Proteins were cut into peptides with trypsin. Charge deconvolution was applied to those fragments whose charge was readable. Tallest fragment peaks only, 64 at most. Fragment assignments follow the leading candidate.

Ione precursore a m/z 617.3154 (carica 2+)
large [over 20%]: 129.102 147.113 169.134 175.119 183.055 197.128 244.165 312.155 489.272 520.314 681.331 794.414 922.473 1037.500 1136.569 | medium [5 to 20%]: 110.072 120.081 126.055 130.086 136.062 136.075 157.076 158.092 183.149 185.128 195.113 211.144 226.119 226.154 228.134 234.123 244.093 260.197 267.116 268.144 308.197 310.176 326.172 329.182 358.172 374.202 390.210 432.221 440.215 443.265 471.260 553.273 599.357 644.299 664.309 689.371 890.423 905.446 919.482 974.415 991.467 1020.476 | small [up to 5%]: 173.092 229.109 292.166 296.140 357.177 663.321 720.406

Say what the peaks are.
136.08 [imm. Y]; 158.09 [y1-NH3]; 169.13 [a2]; 175.12 [y1]; 197.13 [b2]; 244.09 [int(DQ)]; 312.16 [b3]; 357.18 [int(DQI)]; 390.21 [y3]; 440.22 [b4]; 553.27 [y4]; 663.32 [y5-H2O]; 664.31 [y5-NH3]; 681.33 [y5]; 794.41 [y6]; 905.45 [y7-NH3]; 922.47 [y7]; 1020.48 [y8-NH3]; 1037.50 [y8]; 1136.57 [y9]

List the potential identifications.
PVDQIQYSQR (99%)

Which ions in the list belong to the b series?
b2, b3 and b4.

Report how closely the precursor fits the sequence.
Error in ppm: +1.1 (calculated m/z 617.3148).

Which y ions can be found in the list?
y1, y3, y4, y5, y6, y7, y8 and y9.